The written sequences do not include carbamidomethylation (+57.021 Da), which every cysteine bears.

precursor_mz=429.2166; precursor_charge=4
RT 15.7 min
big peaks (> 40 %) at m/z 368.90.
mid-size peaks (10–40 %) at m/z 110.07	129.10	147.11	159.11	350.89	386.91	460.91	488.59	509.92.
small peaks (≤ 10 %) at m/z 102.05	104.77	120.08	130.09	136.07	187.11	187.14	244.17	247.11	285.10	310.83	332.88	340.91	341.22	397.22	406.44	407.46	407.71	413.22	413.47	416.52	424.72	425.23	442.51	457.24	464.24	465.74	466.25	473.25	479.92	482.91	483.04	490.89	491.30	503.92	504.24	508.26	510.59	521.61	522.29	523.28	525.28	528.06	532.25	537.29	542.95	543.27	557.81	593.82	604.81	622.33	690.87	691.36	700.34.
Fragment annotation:
- 159.11: a2
- 509.92: y12(3+)
- 129.10: y1-18
- 147.11: y1
- 110.07: imm. H
- 460.91: y11(3+)
- 130.09: y1-17
- 622.33: y10(2+)
- 465.74: y7(2+)
- 187.11: b2
- 397.22: y6(2+)
- 542.95: y13(3+)
- 557.81: y9(2+)
- 413.22: parent-64(4+)
- 522.29: y8(2+)
- 102.05: imm. E
- 523.28: y4
- 407.46: y13(4+)
- 424.72: parent-18(4+)
- 407.71: y13(4+) M+1
- 413.47: parent-64(4+) M+1
- 457.24: y7-17(2+)
- 120.08: imm. F
- 310.83: y7(3+)
Possible peptides: {"SVM(ox)HEALHNRFTQK": "confident, 99%"}
Chemical formula: C73H116N24O22S; Backbone bonds with an ion: 10 of 13; Species: Homo sapiens; Residues the ladder does not order: N9-R10, F11-Q13

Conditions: The sample comes from Homo sapiens. Protein extracts digested with trypsin, each sample separated into about 24 fractions, analysed by nanoLC-MS/MS on LTQ Orbitrap Velos or LTQ Orbitrap Elite. Peptide fragmentation: HCD.